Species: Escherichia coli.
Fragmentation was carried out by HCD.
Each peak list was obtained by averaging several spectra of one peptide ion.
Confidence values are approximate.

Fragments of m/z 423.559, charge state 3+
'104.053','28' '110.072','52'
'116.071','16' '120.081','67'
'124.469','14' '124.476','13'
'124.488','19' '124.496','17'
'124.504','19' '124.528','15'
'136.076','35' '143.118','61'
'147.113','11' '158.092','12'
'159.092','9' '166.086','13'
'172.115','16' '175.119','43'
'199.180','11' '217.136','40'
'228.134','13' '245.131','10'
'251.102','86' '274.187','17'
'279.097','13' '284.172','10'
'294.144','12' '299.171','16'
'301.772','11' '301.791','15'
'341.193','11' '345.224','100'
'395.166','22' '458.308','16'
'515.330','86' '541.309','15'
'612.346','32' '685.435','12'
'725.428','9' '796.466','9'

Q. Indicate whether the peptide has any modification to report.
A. Negative.

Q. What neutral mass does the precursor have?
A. Taking the proton mass 1.00728 off the m/z and then multiplying by 3 gives 1267.655 Da.

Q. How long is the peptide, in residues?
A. It contains 12 residues.

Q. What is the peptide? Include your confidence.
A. DYFGTGLGIAVR (confidence 0.99)

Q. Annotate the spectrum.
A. imm(F) = 120.081, imm(Y) = 136.076, y1-17 = 158.092, y1 = 175.119, int GLG = 228.134, a2 = 251.102, y2 = 274.187, b2 = 279.097, y3 = 345.224, y4 = 458.308, y5 = 515.330, y7 = 685.435